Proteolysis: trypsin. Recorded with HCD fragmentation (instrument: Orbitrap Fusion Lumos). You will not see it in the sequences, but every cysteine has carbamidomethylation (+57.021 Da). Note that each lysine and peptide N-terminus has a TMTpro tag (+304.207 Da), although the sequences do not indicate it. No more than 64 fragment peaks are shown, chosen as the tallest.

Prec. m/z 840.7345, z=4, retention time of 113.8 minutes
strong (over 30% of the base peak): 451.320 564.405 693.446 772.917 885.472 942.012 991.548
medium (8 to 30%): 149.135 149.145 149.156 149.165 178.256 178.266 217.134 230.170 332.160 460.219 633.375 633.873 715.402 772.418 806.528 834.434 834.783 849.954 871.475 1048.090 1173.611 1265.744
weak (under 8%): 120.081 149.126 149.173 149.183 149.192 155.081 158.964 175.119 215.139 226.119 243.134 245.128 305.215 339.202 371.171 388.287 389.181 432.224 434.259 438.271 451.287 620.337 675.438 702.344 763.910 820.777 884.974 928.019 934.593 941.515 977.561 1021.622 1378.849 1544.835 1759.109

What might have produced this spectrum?
EWVDKYDPGALVIPFSGALELK
Estimated probability: 99%
Competing matches: nothing close

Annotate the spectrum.
Imm-F 120.08
int PG 155.08
int LE-CO 215.14
int PF-CO 217.13
int PGA 226.12
int LE 243.13
int PF 245.13
cleaved tag 305.22
int PFS 332.16
int PGAL 339.20
int PFSG 389.18
b1 434.26
int PGALV 438.27
y1 451.32
int PFSGA 460.22
y2 564.41
b2 620.34
y9++ 633.38
b5++ 633.87
y3-H2O 675.44
y3 693.45
b6++ 715.40
b7-H2O++ 763.91
b7++ 772.92
y4 806.53
b4 834.43
b9++ 849.95
b10++ 885.47
y6 934.59
b11++ 942.01
b12++ 991.55
y7 1021.62
b13++ 1048.09
y9 1265.74
b7 1544.84

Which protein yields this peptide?
Obg-like ATPase 1 (Ola1, Q9CZ30), residues 249 to 270.